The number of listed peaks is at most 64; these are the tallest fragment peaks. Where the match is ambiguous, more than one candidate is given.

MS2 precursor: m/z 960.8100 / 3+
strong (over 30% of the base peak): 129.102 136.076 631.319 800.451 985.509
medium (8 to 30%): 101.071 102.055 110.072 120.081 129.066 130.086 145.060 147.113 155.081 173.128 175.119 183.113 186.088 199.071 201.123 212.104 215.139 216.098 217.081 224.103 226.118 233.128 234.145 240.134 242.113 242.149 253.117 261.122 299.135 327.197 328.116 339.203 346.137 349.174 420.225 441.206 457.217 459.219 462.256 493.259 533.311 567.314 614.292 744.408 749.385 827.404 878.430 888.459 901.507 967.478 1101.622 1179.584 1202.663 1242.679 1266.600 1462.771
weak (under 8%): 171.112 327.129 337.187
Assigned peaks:
ion	m/z
y1	147.113
y5	631.319
y6	744.408
y8	888.459
y9	985.509
y9++	493.259
b3	420.225
b4	533.311
b6	749.385
b7	878.430
b10	1179.584
y1-H2O	129.102
y1-NH3	130.086
y5-NH3	614.292
b2-NH3	240.134
b2-H2O++	120.081
internal PGS-H2O	224.103
internal PGS	242.113
internal PNS	299.135
immonium Q	101.071
immonium E	102.055
immonium Y	136.076
Shortlist:
  KQYISEESTLSGQQSEVPGSIPNSWK selected as M+1 [probable, 90%]
Elemental formula: C125H195N33O45
Intensity explained: 49%
Source protein: DNA mismatch repair protein Mlh1 (MLH1, P40692)
Residues: 688-713
Measured neutral mass: 2879.408 Da (M+1 peak)
Residues whose order the peaks leave open: K1-Y3, S5-E6, S8-L10, S11-V17, G19-S20, P22-W25

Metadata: This sample is of Homo sapiens origin. Protease used: trypsin. Fragmentation method: HCD.